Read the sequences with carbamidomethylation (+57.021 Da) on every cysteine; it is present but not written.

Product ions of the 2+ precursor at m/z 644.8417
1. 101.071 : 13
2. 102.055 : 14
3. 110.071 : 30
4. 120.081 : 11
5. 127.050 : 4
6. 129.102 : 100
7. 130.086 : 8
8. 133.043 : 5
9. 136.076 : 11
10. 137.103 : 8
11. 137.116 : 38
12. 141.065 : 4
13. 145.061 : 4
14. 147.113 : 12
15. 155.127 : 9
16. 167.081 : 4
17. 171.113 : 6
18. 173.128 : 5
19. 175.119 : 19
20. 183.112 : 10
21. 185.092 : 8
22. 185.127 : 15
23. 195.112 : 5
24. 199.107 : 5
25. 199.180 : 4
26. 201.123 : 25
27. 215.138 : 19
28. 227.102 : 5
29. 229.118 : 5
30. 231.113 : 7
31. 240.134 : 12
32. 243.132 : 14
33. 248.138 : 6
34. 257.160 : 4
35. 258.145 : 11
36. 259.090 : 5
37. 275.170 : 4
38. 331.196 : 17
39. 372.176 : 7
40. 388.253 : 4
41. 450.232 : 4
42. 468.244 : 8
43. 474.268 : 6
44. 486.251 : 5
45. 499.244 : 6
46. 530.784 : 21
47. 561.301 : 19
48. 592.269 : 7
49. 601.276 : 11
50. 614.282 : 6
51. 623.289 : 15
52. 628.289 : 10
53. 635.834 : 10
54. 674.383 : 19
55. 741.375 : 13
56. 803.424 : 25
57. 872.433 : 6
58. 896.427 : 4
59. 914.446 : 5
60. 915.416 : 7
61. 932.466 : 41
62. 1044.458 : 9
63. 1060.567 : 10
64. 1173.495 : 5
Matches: {"EVKEELSAVER": 0.99}
Modified residues: none; Elemental formula: C54H93N15O21; Monoisotopic mass: 1287.6670 Da; Precursor error: +1.4 ppm; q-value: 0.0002; Protein match: Proliferation marker protein Ki-67 (MKI67, P46013); Protein's organism: Homo sapiens; Order not shown by the fragments: E1-V2, A8-E10
Interpreted peaks:
a1 102.055
y1 175.119
a2 201.123
b2 229.118
internal-SAV-18 240.134
internal-SAV 258.145
internal-EEL 372.176
b4-18 468.244
y4 474.268
b4 486.251
y9^2 530.784
y5 561.301
precursor-18^2 635.834
y6 674.383
y7 803.424
y8 932.466
y9 1060.567

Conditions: The sample comes from Homo sapiens. Sample conditions: strain: HEK293T; material: nuclear extract pull-down; extract: mononucleosome pull-down, in-gel digest; bait: H2AK119ub1 mononucleosome and unmodified H2A mononucleosome mixed. The digestion used trypsin. Measured on Q Exactive (HCD).